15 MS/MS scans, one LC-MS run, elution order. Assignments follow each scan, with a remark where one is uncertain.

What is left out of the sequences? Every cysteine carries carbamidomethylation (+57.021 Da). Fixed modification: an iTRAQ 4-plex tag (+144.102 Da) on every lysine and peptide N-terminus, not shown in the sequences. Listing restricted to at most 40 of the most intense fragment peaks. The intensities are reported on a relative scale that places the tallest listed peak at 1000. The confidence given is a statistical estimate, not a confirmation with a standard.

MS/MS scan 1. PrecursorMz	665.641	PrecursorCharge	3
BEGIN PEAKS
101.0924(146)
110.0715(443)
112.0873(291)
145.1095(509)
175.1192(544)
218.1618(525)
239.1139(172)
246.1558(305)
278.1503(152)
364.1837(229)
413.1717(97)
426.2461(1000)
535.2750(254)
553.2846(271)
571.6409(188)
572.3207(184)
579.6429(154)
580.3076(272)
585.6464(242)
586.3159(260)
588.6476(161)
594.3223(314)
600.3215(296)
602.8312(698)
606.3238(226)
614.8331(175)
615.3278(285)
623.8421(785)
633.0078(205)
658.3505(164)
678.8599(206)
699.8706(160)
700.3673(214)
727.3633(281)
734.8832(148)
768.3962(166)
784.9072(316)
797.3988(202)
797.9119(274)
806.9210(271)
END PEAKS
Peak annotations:
| m/z | ion |
|---|---|
| 175.12 | y(1) |
| 572.32 | y(5) |
| 246.16 | b(1) |
| 278.15 | y(5)-NH3++ |
| 623.84 | y(12)-H3PO4++ |
| 553.28 | b(4)-H3PO4 |
| 218.16 | a(1) |
| 110.07 | imm H |
| 112.09 | imm R-NH3 |
| 145.11 | tag ion |
ID: THTS[+79.9663]PPRAPSS[+79.9663]PGRSR (tentative); or THTS[+79.9663]PPRAPSSPGRS[+79.9663]R (speculative); or THTS[+79.9663]PPRAPS[+79.9663]SPGRSR (speculative); or THT[+79.9663]SPPRAPSS[+79.9663]PGRSR (speculative)
The peaks do not settle the modification site.

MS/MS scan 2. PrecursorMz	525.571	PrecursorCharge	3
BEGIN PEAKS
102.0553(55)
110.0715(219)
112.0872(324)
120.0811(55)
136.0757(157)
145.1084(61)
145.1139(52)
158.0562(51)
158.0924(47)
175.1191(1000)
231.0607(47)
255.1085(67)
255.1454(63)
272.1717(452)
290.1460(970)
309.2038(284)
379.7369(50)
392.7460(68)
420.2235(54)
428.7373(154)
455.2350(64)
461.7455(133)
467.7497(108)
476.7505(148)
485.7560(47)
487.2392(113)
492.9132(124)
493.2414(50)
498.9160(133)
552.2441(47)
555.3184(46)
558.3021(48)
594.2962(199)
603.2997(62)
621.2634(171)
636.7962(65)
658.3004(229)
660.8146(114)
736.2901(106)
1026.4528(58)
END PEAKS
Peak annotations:
| m/z | ion |
|---|---|
| 175.12 | y(1) |
| 290.15 | y(2) |
| 552.24 | y(4) |
| 428.74 | b(5)++ |
| 158.09 | y(1)-NH3 |
| 621.26 | y(5)-H3PO4 |
| 736.29 | y(6)-H3PO4 |
| 420.22 | b(5)-NH3++ |
| 594.30 | b(8)-H3PO4++ |
| 492.91 | p-H3PO4+++ |
| 231.06 | int DD |
| 110.07 | imm H |
| 112.09 | imm R-NH3 |
| 120.08 | imm F |
| 145.11 | tag ion |
ID: HFRRDS[+79.9663]FDDR (good)

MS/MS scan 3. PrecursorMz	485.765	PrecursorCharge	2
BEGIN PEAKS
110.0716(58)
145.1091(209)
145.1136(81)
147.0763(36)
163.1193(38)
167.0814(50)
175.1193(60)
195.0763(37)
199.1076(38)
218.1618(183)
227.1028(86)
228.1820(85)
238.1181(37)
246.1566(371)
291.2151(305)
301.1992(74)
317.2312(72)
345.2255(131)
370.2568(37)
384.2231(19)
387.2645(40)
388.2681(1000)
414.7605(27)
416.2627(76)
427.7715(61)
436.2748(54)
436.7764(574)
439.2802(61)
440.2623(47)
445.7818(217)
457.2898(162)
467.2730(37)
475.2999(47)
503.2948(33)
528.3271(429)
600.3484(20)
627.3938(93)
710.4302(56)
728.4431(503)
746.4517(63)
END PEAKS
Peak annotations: -
ID: not identified

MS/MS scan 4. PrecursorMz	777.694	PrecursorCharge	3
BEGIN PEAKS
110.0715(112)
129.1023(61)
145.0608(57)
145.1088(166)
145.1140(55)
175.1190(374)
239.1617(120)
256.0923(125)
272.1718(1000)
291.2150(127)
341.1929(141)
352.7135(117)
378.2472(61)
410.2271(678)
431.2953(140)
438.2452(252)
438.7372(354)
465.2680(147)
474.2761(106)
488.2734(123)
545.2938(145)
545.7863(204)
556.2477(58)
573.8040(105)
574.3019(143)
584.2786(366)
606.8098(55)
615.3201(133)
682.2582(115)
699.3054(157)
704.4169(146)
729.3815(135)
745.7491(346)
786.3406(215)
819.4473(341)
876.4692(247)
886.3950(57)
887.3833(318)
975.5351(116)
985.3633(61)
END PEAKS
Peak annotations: -
ID: unassigned

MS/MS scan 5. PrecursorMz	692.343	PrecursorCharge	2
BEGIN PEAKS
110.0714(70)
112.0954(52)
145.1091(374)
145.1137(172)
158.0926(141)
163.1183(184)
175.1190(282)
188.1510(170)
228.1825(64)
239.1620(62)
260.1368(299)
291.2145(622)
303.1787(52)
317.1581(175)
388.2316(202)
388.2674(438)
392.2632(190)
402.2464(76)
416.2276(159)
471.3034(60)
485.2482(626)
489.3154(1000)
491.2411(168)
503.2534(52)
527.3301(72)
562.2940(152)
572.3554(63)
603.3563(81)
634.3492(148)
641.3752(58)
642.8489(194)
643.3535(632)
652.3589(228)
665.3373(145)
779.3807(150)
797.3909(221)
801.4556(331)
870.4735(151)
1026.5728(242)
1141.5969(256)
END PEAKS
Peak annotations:
| m/z | ion |
|---|---|
| 291.21 | y(1) |
| 388.27 | y(2) |
| 489.32 | y(3) |
| 260.14 | b(1) |
| 471.30 | y(3)-H2O |
| 572.36 | y(4)-H3PO4 |
| 503.25 | y(8)-H2O++ |
| 1026.57 | y(9)-H3PO4 |
| 797.39 | b(7)-H3PO4 |
| 643.35 | p-H3PO4++ |
| 145.11 | tag ion |
ID: DTPGQAT[+79.9663]TPK (tentative); or DT[+79.9663]PGQATTPK (speculative); or DTPGQATT[+79.9663]PK (speculative)
The peaks do not settle the modification site.

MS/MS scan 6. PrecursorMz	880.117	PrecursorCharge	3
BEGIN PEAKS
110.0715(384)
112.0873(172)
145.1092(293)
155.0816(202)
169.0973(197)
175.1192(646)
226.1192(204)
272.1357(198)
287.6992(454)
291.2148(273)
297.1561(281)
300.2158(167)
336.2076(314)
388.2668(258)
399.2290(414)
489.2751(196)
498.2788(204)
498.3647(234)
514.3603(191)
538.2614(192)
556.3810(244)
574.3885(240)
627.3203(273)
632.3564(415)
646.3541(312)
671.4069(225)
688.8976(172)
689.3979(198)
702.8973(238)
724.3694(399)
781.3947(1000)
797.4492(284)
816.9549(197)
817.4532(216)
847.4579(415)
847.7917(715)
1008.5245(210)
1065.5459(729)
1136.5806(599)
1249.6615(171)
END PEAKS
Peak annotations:
| m/z | ion |
|---|---|
| 175.12 | y(1) |
| 627.32 | y(7) |
| 724.37 | y(8) |
| 781.39 | y(9) |
| 1008.52 | y(12) |
| 1065.55 | y(13) |
| 1136.58 | y(14) |
| 1249.66 | y(15) |
| 556.38 | b(3) |
| 538.26 | b(8)-NH3++ |
| 226.12 | int PAG |
| 297.16 | int PAGA |
| 112.09 | imm R-NH3 |
| 145.11 | tag ion |
ID: VRRNGS[+79.9663]PTPAGALAGGAVGPPGGPGSR isolated at M+1 (good)

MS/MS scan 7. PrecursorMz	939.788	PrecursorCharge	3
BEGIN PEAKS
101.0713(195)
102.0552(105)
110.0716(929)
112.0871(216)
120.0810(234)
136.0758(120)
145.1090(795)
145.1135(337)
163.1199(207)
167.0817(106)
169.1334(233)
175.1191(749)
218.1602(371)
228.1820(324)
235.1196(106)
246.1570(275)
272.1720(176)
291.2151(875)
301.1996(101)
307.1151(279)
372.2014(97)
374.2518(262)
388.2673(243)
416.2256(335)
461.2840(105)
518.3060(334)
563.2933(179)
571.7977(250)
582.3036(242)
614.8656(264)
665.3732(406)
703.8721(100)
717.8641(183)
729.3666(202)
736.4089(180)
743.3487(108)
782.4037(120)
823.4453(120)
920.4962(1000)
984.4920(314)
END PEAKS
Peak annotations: -
ID: no peptide assigned

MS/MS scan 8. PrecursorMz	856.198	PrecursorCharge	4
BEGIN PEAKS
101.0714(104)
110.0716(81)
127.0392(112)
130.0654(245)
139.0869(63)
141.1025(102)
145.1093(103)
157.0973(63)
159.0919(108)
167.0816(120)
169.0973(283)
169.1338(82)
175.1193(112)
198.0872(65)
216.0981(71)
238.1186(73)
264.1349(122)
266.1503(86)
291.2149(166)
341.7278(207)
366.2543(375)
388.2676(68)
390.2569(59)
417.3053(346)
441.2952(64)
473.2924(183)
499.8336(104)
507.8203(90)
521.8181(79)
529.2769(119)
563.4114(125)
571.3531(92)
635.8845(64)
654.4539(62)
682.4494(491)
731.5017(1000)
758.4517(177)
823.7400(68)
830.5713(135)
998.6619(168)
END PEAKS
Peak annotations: -
ID: no confident match

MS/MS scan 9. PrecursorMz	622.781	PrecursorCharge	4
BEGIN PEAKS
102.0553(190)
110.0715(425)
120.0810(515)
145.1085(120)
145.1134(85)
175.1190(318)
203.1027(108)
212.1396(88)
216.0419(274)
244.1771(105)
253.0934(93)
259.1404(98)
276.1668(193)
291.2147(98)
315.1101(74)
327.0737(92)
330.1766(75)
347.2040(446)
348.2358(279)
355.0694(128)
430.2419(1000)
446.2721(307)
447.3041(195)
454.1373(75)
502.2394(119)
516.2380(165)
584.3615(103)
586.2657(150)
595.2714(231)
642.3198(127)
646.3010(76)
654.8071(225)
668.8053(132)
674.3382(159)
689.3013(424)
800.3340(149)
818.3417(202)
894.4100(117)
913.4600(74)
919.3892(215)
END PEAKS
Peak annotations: -
ID: not identified

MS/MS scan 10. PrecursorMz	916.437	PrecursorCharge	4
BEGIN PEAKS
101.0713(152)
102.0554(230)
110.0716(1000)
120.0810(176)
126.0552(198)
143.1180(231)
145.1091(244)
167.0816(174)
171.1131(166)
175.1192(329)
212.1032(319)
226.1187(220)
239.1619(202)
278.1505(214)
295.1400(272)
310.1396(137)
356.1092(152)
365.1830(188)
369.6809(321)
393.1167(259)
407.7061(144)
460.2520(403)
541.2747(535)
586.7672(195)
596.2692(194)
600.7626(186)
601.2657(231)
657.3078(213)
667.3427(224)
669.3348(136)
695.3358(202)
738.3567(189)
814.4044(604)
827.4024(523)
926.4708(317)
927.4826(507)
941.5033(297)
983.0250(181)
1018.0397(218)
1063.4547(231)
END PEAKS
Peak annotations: -
ID: unknown

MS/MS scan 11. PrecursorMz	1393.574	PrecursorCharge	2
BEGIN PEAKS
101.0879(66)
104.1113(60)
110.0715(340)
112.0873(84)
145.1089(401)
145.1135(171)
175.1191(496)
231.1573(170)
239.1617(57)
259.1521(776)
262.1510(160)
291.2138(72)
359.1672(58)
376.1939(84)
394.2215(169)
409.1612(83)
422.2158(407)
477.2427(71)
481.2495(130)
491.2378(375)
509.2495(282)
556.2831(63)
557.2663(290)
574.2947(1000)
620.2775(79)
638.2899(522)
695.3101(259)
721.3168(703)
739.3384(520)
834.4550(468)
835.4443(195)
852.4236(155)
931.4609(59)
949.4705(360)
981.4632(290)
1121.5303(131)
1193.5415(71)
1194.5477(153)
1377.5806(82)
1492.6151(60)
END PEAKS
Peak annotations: -
ID: unknown

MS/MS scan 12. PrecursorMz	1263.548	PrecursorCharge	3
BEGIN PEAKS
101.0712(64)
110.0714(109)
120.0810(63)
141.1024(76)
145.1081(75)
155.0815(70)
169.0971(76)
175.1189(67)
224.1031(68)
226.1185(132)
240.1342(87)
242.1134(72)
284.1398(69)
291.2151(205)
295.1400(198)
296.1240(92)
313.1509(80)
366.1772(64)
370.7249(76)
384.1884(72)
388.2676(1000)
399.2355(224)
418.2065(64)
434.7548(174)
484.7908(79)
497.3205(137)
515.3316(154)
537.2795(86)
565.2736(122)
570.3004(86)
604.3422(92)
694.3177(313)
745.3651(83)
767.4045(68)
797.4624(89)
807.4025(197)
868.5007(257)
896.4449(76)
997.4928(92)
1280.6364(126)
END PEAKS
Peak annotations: -
ID: no peptide assigned

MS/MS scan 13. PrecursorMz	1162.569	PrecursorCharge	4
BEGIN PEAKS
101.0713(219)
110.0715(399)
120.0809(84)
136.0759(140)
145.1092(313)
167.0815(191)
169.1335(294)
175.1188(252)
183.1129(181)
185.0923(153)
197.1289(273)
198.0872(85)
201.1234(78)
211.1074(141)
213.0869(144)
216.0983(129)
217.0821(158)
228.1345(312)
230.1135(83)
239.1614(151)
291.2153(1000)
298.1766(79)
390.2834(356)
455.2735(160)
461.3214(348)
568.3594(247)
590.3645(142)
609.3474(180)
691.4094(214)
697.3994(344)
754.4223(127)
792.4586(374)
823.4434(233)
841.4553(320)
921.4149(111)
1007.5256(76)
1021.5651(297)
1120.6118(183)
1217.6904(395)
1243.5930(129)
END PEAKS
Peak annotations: -
ID: unknown

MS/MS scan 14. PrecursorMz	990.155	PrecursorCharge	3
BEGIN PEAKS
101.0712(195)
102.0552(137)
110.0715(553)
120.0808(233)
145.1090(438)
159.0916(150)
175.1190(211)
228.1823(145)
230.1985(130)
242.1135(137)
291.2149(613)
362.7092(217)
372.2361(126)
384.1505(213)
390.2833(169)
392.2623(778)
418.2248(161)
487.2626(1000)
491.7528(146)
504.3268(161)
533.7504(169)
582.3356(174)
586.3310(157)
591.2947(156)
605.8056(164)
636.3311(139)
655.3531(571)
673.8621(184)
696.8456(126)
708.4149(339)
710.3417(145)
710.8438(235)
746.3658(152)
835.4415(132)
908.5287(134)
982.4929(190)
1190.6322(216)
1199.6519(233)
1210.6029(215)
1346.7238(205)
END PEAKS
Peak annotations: -
ID: no confident match

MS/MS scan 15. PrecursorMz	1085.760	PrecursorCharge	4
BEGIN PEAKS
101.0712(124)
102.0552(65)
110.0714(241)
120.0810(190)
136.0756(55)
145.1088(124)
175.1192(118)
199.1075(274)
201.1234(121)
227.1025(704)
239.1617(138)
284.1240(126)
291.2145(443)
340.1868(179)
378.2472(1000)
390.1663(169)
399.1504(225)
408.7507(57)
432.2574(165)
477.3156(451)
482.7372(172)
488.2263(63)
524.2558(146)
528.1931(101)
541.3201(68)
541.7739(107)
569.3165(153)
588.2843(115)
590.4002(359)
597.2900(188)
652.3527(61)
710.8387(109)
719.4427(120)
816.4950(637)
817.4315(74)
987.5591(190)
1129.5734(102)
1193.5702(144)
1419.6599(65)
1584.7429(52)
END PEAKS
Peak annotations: -
ID: no peptide assigned

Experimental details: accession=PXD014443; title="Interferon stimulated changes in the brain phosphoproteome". In terms of species, the sample is from Mus musculus. Urea/thiourea lysis, reduction/alkylation, trypsin digestion, 4-plex iTRAQ labelling, phosphopeptide enrichment into single, multi and non-phosphorylated pools, offline HILIC fractionation (10 fractions), DDA on Q Exactive Plus. Recorded for this sample: material: primary astrocytes; extract: singly phosphorylated peptides; fraction: 2. Cleavage enzyme: trypsin.